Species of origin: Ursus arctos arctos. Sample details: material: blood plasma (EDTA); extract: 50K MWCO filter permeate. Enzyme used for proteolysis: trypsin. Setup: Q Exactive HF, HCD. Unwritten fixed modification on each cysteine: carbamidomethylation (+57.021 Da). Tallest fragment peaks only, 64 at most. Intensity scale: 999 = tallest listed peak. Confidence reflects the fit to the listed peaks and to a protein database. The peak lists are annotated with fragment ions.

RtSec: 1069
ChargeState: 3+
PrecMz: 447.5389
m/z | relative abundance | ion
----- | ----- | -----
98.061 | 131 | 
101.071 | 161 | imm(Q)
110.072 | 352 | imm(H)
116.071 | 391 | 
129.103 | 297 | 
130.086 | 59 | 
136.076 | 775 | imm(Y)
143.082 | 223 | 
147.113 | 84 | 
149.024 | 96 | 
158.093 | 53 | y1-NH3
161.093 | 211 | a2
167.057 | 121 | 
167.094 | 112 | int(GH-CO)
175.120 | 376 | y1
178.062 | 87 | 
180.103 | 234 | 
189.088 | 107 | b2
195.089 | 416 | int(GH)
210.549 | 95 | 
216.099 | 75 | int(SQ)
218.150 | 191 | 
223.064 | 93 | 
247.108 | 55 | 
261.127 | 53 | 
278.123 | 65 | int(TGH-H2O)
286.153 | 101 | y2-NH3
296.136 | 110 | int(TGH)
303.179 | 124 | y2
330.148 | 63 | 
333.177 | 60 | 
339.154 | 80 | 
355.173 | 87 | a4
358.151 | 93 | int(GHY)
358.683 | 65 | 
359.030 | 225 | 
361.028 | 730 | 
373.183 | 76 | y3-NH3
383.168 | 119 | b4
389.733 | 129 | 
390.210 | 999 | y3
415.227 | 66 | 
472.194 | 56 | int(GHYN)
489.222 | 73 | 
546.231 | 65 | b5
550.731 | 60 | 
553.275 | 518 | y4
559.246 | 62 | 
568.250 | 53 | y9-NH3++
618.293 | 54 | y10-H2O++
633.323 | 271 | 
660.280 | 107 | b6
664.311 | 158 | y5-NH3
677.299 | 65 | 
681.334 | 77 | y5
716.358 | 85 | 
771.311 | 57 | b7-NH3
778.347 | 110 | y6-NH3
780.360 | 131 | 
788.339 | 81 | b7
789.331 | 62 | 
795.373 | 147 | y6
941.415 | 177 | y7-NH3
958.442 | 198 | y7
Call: STGHYNQYSQR, 0.99
Mods: none; Calculated monoisotopic mass: 1339.5905 Da; Mass error: +3.2 ppm; Measured neutral mass: 1339.595 Da; Order not fixed by the main ion series: S1-T2, G3-H4